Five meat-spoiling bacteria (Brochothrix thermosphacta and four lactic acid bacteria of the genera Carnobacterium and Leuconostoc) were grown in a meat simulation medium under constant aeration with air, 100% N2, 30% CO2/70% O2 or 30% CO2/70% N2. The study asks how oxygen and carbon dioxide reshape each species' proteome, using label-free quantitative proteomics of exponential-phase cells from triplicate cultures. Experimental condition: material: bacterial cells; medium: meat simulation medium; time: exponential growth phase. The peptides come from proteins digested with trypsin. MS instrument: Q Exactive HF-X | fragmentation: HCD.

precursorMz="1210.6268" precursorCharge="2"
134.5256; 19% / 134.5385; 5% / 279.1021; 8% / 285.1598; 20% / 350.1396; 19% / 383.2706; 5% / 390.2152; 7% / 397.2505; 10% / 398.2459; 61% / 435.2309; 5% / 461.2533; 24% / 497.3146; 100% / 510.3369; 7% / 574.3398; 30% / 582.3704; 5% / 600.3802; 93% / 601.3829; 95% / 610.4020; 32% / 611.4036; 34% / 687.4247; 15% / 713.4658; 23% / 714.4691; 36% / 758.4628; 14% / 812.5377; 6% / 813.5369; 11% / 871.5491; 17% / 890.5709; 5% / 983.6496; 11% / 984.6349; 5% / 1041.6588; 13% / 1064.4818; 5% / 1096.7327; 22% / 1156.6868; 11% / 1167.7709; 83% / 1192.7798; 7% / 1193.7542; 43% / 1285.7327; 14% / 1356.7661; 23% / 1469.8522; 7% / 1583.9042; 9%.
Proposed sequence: YDAIDQMNLAEDGILAIIANTR [99%]
Molecular formula: C104H170N28O36S; Calculated monoisotopic mass: 2419.2053 Da; Matched intensity: 23%; Cleavages seen: 15 of 21
Peak labels: 390.2152 (y3); 461.2533 (y4); 574.3398 (y5); 687.4247 (y6); 758.4628 (y7); 871.5491 (y8); 984.6349 (y9); 1041.6588 (y10); 1156.6868 (y11); 1285.7327 (y12); 1356.7661 (y13); 1469.8522 (y14); 1583.9042 (y15); 279.1021 (b2); 350.1396 (b3); 1064.4818 (b9)